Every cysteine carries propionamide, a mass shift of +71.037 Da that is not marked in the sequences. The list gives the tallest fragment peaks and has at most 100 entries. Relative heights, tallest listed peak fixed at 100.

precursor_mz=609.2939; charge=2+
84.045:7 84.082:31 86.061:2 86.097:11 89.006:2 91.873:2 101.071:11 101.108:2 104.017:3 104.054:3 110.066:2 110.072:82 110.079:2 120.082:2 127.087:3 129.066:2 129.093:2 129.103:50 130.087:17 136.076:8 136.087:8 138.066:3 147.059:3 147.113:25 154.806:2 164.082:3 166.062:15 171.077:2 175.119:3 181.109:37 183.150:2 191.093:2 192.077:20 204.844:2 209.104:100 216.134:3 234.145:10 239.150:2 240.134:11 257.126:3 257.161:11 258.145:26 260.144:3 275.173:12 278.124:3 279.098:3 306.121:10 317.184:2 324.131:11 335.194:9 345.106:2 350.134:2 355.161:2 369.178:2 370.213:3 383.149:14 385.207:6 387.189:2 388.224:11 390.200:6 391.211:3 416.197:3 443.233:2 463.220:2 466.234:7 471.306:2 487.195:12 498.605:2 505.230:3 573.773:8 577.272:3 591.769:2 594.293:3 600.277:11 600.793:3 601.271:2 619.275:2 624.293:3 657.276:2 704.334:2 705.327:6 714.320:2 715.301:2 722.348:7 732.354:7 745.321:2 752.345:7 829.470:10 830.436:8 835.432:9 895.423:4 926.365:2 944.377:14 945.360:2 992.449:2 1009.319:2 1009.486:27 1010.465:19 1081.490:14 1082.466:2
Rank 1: AHCIQQMTSK
Posterior probability: 99%
Molecular formula: C49H84N16O16S2
Cleavages seen: 9 of 9
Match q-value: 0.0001
Taxon: Homo sapiens
Neutral mass: 1216.573 Da
Order taken from the database: none
Annotation: 209.104 [b2], 110.072 [Imm-H], 129.103 [y1-H2O], 181.109 [a2], 84.082 [Imm-K-NH3], 1009.486 [y8], 147.113 [y1], 130.087 [y1-NH3], 383.149 [b3], 101.071 [Imm-Q], 86.097 [Imm-L/I], 234.145 [y2], 835.432 [y7], 335.194 [y3], 573.773 [y9^2], 84.045 [Imm-Q-NH3], 722.348 [y6], 466.234 [y4], 752.345 [b6], 705.327 [y6-NH3], 594.293 [y5], 104.054 [Imm-M], 624.293 [b5], 216.134 [y2-H2O], 416.197 [internal CIQ], 577.272 [y5-NH3], 257.126 [internal QQ], 704.334 [y6-H2O], 191.093 [b2-H2O], 992.449 [y8-NH3], 101.108 [Imm-K], 317.184 [y3-H2O]
Likely interfering peptide: HADYLNDDQK (2+), giving 275.173 [y2], 324.131 [b3], 390.200 [y3], 487.195 [b4], 505.230 [y4], 600.277 [b5], 714.320 [b6], 732.354 [y6], 944.377 [b8]

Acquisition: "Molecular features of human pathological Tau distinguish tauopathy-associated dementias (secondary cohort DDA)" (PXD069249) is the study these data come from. Taxon: Homo sapiens. Sample details: material: brain tissue, Brodmann area 39; extract: sarkosyl-insoluble fraction; clinical group: progressive supranuclear palsy. Protease: trypsin. Data were collected with HCD fragmentation on Q Exactive HF.